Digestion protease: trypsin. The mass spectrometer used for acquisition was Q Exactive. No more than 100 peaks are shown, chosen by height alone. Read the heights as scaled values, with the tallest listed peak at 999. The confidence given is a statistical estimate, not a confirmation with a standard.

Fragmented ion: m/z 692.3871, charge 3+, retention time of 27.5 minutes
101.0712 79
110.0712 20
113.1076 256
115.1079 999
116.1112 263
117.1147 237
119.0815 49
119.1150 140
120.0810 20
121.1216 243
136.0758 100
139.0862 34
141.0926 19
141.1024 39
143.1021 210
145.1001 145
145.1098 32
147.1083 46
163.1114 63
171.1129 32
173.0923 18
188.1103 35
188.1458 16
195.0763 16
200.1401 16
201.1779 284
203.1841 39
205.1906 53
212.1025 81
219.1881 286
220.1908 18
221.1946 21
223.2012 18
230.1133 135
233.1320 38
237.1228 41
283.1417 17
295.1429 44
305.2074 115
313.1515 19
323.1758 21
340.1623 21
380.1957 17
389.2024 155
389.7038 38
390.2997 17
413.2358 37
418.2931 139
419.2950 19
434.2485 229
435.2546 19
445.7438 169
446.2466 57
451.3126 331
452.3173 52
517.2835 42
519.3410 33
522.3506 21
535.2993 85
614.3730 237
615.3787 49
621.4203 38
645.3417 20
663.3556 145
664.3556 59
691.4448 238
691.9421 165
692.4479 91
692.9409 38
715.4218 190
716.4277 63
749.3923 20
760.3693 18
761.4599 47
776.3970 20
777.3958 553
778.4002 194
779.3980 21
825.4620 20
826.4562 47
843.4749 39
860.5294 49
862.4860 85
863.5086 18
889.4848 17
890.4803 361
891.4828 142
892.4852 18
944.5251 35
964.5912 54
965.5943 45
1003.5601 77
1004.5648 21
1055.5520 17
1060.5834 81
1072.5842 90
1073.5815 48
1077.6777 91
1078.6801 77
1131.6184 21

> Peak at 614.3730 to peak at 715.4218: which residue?
Observed 101.0488, residue mass 101.0477, matched to threonine (T).

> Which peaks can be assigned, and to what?
451.3126,y1
614.3730,y2
715.4218,y3
843.4749,y4
944.5251,y5
1072.5842,y7
434.2485,b1
535.2993,b2
663.3556,b3
777.3958,b4
890.4803,b5
1003.5601,b6
1060.5834,b7
1131.6184,b8
825.4620,y4-H2O
826.4562,y4-NH3
413.2358,y4-H2O²⁺
1055.5520,y7-NH3
517.2835,b2-H2O
645.3417,b3-H2O
760.3693,b4-NH3
862.4860,a5
171.1129,IG internal
212.1025,TQ-H2O internal
230.1133,TQ internal
101.0712,Imm-Q
136.0758,Imm-Y
305.2074,cleaved tag
113.1076,reporter ion
115.1079,reporter ion
116.1112,reporter ion
117.1147,reporter ion
119.1150,reporter ion
121.1216,reporter ion
435.2546,b1 isotope
452.3173,y1 isotope
615.3787,y2 isotope
664.3556,b3 isotope
716.4277,y3 isotope
778.4002,b4 isotope
779.3980,b4 2nd isotope
891.4828,b5 isotope
892.4852,b5 2nd isotope
1004.5648,b6 isotope
1073.5815,y7 isotope

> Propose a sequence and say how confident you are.
[+304.2054]-ETQNLIGATQTYK[+304.2054] (very strong, 99%)

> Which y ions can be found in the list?
y1, y2, y3, y4, y5 and y7.

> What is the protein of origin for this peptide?
MHC class I antigen (A0A1X9PQS7), residues 77 to 89 (shared; other genes: 1).